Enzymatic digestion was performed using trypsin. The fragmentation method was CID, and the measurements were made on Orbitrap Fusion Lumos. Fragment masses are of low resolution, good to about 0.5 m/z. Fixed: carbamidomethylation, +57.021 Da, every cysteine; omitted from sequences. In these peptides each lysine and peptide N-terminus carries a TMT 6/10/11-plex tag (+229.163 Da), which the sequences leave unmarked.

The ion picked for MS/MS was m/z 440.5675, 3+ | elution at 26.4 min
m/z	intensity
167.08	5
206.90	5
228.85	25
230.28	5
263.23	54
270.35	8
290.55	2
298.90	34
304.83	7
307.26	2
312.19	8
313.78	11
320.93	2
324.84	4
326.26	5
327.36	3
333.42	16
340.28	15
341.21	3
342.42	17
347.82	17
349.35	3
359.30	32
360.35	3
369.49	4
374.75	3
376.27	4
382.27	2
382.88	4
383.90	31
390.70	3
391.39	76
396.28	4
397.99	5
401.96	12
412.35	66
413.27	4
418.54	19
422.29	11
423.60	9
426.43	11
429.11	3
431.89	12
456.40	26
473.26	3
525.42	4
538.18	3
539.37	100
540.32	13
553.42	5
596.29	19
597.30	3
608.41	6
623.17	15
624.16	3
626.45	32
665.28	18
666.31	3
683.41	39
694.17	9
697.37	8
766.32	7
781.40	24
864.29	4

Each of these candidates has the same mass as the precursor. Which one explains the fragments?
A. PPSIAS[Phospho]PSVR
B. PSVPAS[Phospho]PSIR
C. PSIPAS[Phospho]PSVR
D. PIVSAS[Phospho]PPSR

PIVSAS[Phospho]PPSR, candidate D. Count of matched b and y ions: 2 for A, 2 for B, 2 for C and 14 for D.

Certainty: 99%
Assigned peaks: 539.37 b3; 391.39 y7++; 412.35 a2; 263.23 y5-H3PO4++; 298.90 y6-H3PO4++; 626.45 b4; 359.30 y3; 383.90 b6-H3PO4++; 456.40 y4; 228.85 y4++; 781.40 y7; 596.29 y6-H3PO4; 347.82 y6++; 340.28 b5-H2O++; 623.17 y5; 540.32 b3 isotope; 313.78 b4++; 422.29 b2-H2O; 694.17 y6; 697.37 b5; 312.19 y5++; 608.41 b4-H2O; 525.42 y5-H3PO4; 360.35 y3 isotope; 624.16 y5 isotope; 349.35 b5++; 597.30 y6-H3PO4 isotope